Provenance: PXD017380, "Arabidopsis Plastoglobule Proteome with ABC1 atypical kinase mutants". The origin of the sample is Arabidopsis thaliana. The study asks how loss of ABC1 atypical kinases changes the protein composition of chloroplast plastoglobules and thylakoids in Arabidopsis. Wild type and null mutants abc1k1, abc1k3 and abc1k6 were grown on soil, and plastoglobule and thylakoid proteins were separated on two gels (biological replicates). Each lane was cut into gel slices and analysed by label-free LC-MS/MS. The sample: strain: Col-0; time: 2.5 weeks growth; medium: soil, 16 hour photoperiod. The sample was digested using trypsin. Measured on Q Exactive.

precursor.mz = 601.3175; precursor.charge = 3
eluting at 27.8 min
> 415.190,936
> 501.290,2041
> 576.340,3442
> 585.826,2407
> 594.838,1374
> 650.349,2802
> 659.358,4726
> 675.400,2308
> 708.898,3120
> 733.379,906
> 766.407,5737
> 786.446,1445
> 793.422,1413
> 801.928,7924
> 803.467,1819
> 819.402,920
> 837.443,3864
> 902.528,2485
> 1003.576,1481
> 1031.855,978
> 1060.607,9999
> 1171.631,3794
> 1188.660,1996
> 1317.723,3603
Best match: GAAADVEQGTVQVSDKVK (almost certain)
Mods: none
Elemental formula: C75H128N22O29
Precursor error: +4.9 ppm
Intensity explained: 93%
Measured neutral mass: 1800.931 Da
Order not shown by the fragments: G1-A2, S14-K18
Ion assignments: 576.340 -> y5 | 585.826 -> y11-H2O^2+ | 594.838 -> y11^2+ | 650.349 -> y12-H2O^2+ | 659.358 -> y12^2+ | 675.400 -> y6 | 708.898 -> y13^2+ | 766.407 -> y14^2+ | 786.446 -> y7-NH3 | 793.422 -> y15-NH3^2+ | 801.928 -> y15^2+ | 803.467 -> y7 | 819.402 -> b17-H2O^2+ | 837.443 -> y16^2+ | 902.528 -> y8 | 1003.576 -> y9 | 1060.607 -> y10 | 1171.631 -> y11-NH3 | 1188.660 -> y11 | 1317.723 -> y12